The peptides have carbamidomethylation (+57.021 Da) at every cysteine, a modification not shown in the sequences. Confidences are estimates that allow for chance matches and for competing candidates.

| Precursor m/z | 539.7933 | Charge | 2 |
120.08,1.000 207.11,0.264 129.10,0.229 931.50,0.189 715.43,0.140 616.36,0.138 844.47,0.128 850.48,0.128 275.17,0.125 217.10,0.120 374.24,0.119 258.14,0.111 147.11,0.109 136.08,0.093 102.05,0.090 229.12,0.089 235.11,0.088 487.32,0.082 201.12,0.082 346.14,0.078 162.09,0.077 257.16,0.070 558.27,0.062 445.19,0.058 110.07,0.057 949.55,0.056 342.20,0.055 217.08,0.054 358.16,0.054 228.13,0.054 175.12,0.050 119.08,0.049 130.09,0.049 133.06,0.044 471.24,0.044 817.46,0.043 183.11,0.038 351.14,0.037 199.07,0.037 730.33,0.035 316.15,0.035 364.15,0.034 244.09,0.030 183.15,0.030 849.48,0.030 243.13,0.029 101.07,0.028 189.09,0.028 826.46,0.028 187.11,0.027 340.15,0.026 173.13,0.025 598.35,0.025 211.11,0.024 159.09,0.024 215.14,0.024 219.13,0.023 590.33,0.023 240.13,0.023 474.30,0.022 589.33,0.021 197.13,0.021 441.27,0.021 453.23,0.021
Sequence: FSEVELVQK (almost certain)
Chemical formula: C49H79N11O16
Theoretical neutral mass: 1077.5706 Da
Mass error: +1.3 ppm
Backbone bonds with an ion: 8 of 8
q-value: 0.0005
Protein match: Creatine kinase B-type-like (LOC116301274, A0A6P8IH34)
Cleavage: one end was not made by the enzyme
Interpreted peaks: 101.07 = immonium Q; 102.05 = immonium E; 120.08 = immonium F; 129.10 = y1-H2O; 130.09 = y1-NH3; 147.11 = y1; 189.09 = SE-CO internal; 199.07 = SE-H2O internal; 201.12 = EV-CO internal; 207.11 = a2; 211.11 = EV-H2O internal; 215.14 = EL-CO internal; 217.08 = SE internal; 217.10 = b2-H2O; 228.13 = VQ internal; 229.12 = EV internal; 235.11 = b2; 243.13 = EL internal; 257.16 = y2-H2O; 258.14 = y2-NH3; 275.17 = y2; 316.15 = SEV internal; 340.15 = EVE-H2O internal; 342.20 = VEL internal; 346.14 = b3-H2O; 358.16 = EVE internal; 364.15 = b3; 374.24 = y3; 441.27 = VELV internal; 445.19 = SEVE internal; 471.24 = EVEL internal; 487.32 = y4; 598.35 = y5-H2O; 616.36 = y5; 715.43 = y6; 826.46 = y7-H2O; 844.47 = y7; 931.50 = y8

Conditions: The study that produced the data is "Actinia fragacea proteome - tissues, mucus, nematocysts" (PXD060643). Species: Actinia fragacea. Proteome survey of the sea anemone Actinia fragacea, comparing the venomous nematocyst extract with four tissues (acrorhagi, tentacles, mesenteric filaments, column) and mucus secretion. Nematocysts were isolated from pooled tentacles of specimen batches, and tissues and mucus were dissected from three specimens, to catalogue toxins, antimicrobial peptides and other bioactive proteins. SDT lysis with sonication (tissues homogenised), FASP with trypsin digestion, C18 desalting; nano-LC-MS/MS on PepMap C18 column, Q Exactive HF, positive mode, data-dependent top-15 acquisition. Conditions of this sample: extract: SDT buffer protein extract, trypsin digest. Protease: trypsin. The mass spectrometer was Q Exactive HF.